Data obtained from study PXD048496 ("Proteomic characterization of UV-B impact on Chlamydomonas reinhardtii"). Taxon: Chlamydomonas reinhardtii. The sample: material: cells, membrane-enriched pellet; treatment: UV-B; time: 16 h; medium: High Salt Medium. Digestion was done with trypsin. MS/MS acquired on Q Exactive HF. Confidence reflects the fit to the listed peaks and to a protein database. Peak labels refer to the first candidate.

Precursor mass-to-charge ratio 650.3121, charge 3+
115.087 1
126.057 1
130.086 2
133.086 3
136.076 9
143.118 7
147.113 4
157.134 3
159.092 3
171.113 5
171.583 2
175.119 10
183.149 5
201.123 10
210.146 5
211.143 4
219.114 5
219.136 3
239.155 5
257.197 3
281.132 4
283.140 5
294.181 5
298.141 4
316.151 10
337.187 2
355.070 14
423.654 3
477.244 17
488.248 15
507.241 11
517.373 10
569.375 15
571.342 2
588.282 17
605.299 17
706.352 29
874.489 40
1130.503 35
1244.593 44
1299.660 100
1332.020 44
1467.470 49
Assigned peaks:
mz,ion
175.119,y1 +R
477.244,y4 +SSQ
605.299,y5 +Q
706.352,y6 +T
1244.593,y10
171.113,b2 +GI
1130.503,b9
588.282,y5-NH3
143.118,a2
136.076,Imm-Y
Best hit: GIYFSHFYDLTQSSQR
ID confidence: probable
Elemental formula: C89H125N23O27; Calculated monoisotopic mass: 1947.9115 Da; Matched intensity: 33%; Cleavages seen: 7 of 15; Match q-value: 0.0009; Source protein: SAC domain-containing protein (CHLRE_09g388750v5, A0A2K3DDN4); Residues: 134-149